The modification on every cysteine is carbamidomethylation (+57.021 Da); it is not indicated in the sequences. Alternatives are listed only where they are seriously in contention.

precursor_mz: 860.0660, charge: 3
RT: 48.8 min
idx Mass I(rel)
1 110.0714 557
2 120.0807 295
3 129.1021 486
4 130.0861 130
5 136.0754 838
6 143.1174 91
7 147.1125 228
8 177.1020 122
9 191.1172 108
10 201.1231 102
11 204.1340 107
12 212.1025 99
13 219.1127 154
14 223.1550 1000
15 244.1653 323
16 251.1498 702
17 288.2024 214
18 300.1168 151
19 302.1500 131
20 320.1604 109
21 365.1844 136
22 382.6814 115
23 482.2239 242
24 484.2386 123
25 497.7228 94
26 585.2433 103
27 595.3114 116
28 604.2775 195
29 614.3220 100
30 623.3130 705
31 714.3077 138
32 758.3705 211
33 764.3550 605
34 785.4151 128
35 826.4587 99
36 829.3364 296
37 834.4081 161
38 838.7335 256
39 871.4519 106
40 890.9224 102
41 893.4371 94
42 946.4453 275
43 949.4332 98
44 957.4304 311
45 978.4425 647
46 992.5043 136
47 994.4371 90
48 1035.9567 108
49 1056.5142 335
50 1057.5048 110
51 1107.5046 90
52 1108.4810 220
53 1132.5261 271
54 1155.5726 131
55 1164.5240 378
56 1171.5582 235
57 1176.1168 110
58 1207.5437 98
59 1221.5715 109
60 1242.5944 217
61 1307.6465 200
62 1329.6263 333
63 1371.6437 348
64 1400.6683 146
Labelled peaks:
147.1125: y1
365.1844: y3
714.3077: y6
829.3364: y7
957.4304: y8
1155.5726: y10
1371.6437: y12
978.4425: y17 2+
1035.9567: y18 2+
1164.5240: y21 2+
251.1498: b2
623.3130: b6
834.4081: b8
994.4371: b9
497.7228: b9 2+
1108.4810: b10
1207.5437: b11
604.2775: b11 2+
1107.5046: b20 2+
129.1021: y1-H2O
130.0861: y1-NH3
201.1231: y2-NH3
893.4371: y8-CH4SO
992.5043: y9-CH4SO
1307.6465: y12-CH4SO
946.4453: y17-CH4SO 2+
1132.5261: y21-CH4SO 2+
223.1550: a2
838.7335: parent-CH4SO 3+
212.1025: int PN
585.2433: int PNCNV
110.0714: imm H
136.0754: imm Y
Possible peptides:
1. HIGSIDPNCNVSEVVKDAYDM(+15.99)AK, probability 0.99
Modified residues: oxidation on M21; Elemental formula: C108H172N30O39S2; Precursor error: -3.0 ppm; Protein's organism: Homo sapiens; Stretches of unproven order: H1-I2, G3-I5, P7-N8, S12-E13, A18-D20, M21-A22
Another precursor seems to contribute: FATASADGQIYIYDGK (2+), giving y2 204.1340, b2 219.1127, b3 320.1604, y4 482.2239, y5 595.3114, y6 758.3705, y7 871.4519, y10 1171.5582, y11 1242.5944, y12 1329.6263, y13 1400.6683

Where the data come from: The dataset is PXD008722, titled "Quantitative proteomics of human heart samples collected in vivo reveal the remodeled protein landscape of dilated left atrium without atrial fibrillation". The material is from Homo sapiens. Recorded for this sample: material: right atrium biopsy; clinical group: mitral valve regurgitation; fraction: 3. Protease: trypsin. Instrument: Q Exactive, HCD.